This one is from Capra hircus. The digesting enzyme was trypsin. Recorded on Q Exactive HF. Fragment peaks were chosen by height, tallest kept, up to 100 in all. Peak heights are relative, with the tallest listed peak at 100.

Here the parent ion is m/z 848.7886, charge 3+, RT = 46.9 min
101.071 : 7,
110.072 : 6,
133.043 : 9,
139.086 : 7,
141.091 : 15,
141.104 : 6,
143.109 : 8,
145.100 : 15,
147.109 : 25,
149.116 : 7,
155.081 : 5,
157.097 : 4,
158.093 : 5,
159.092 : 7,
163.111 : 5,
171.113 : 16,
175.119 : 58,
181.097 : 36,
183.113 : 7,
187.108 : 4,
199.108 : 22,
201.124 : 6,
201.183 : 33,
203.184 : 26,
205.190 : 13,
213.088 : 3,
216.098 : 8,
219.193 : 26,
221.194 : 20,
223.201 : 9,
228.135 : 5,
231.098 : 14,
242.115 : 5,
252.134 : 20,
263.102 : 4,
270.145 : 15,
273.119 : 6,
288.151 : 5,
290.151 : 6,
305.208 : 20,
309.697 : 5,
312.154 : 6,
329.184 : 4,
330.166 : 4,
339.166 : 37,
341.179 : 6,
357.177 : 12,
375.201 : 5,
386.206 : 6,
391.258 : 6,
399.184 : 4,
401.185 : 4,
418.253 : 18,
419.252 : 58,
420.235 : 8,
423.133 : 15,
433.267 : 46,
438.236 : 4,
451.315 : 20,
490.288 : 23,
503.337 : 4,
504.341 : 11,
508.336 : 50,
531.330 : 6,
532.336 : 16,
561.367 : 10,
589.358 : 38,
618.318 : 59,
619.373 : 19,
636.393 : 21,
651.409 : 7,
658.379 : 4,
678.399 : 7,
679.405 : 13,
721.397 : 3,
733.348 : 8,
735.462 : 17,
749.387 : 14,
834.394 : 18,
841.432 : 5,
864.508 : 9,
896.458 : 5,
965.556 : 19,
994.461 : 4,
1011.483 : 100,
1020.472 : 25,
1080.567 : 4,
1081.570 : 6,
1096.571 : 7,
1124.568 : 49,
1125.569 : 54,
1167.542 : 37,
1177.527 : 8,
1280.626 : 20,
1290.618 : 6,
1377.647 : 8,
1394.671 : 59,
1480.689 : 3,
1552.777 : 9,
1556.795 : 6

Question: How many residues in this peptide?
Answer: The peptide is 18 residues long.

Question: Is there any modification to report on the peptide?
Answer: Yes. To report: an iTRAQ 8-plex tag on the N-terminus, carbamidomethylation on C4 and an iTRAQ 8-plex tag on K18.

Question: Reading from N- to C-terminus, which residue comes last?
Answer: Residue: lysine (K).

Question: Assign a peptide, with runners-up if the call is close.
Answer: [iTRAQ8plex]-QGVC[Carbamidomethyl]FDIPTASVTEVQGK[iTRAQ8plex]
How sure: 99%

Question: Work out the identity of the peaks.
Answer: b6 = 1011.483, b7 isotope = 1125.569, y2 = 508.336, b7 = 1124.568, b1 = 433.267, b3 = 589.358, internal EVQ-H2O = 339.166, b2 = 490.288, y3 = 636.393, internal PTA-H2O = 252.134, y1 = 451.315, cleaved tag = 305.208, y3-NH3 = 619.373, y6 = 965.556, y4 = 735.462, internal C[Carbamidomethyl]FD = 423.133, internal PTA = 270.145, b4 = 749.387, internal EVQ = 357.177, a3 = 561.367, imm. C(cam) = 133.043, y5 = 864.508, imm. Q = 101.071, a7 = 1096.571, internal VTE-H2O = 312.154, b5 = 896.458, internal SVT = 288.151, internal VTE = 330.166, b6-NH3 = 994.461, a4 = 721.397

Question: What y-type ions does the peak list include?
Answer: y1, y2, y3, y4, y5 and y6.

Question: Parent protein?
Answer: Nucleolar RNA helicase 2 (DDX21, A0A452DKJ9), residues 650 to 667.

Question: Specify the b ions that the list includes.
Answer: b1, b2, b3, b4, b5, b6 and b7.

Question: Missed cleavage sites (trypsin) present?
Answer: None were missed.